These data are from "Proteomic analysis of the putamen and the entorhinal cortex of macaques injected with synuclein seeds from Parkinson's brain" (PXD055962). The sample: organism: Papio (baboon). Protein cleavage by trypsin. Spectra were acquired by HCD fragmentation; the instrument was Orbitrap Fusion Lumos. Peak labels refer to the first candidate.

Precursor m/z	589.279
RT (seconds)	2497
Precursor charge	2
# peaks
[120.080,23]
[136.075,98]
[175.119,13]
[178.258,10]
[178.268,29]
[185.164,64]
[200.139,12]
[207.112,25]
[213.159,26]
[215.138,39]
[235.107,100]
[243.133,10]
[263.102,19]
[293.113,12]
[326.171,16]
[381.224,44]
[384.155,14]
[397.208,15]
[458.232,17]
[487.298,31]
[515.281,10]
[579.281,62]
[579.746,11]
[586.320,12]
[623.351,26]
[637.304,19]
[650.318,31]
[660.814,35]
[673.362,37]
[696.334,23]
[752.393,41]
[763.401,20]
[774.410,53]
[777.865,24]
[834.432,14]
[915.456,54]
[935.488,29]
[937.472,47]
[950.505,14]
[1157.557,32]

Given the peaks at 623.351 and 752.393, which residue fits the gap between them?
Gap: 129.042 | Match: glutamate (E) | Residue mass: 129.043

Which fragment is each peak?
381.224 y3 +PHK, 623.351 y5 +LE, 752.393 y6 +E, 915.456 y7 +Y, 458.232 y7²⁺, 263.102 b2 +DF, 235.107 a2, 120.080 immonium F, 136.075 immonium Y

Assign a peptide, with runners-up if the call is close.
* DFYELEPHK (confident)
Probable second peptide in the scan: VLYAYGYYTGEPSKR/3 at m/z 589.63, with 175.119 y1, 213.159 b2, 487.298 y4, 673.362 y6, 774.410 y7, 937.472 y8, 1157.557 y10